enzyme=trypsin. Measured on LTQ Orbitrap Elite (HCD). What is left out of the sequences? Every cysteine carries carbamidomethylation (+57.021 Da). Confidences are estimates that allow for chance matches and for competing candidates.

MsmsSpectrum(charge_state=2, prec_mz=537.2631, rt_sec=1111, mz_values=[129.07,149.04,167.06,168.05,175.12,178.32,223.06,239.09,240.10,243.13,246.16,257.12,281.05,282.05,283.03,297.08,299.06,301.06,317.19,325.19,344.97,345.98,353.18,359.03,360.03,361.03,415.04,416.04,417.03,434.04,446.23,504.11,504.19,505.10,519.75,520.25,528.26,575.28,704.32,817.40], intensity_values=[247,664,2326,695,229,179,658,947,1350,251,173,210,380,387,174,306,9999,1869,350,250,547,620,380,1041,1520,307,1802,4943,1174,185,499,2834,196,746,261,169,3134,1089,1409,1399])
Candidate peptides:
1. QQLEEEAAR | very high
Modifications: none
Formula: C43H72N14O18
Calculated mass: 1072.5149 Da
Bond coverage: 7 of 8
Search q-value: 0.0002
Neutral mass: 1072.512 Da
Stretches of unproven order: none
Fragment matches:
m/z 175.12: y1
m/z 240.10: b2-NH3
m/z 246.16: y2
m/z 257.12: b2
m/z 317.19: y3
m/z 353.18: b3-NH3
m/z 446.23: y4
m/z 528.26: prec-H2O++
m/z 575.28: y5
m/z 704.32: y6
m/z 817.40: y7